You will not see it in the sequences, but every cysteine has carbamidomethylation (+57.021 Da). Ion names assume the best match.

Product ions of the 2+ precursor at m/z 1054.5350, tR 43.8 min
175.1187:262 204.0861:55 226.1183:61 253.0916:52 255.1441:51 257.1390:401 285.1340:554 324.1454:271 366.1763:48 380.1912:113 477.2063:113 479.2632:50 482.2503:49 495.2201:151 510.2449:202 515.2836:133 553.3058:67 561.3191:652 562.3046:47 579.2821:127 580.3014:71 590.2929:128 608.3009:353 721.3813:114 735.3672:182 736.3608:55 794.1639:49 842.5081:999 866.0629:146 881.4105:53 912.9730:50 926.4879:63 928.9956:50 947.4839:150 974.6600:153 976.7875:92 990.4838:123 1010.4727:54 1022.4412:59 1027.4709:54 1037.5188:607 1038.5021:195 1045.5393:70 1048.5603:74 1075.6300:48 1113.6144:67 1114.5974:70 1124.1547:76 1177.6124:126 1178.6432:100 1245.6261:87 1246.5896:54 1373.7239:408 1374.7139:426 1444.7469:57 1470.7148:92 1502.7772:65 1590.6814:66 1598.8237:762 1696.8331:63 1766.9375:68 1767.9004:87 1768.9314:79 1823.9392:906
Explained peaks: 226.1183 is internal GPA; 257.1390 is a2; 285.1340 is b2; 324.1454 is b3-H2O; 482.2503 is a5; 510.2449 is b5; 735.3672 is b8; 881.4105 is b17²⁺; 1045.5393 is precursor-H2O²⁺; 1373.7239 is y12; 1444.7469 is y13; 1598.8237 is y15; 1766.9375 is y17; 1823.9392 is y18
Leading candidate: HFGPAPGAPSSHTRPYTISK
How sure: 90%
Modified residues: none
Calculated mass: 2107.0599 Da
Error: -2.1 ppm
Explained intensity: 36%
Bonds covered: 6 of 19

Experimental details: Biological source: Schistosoma mansoni. Protein digestion was performed with trypsin.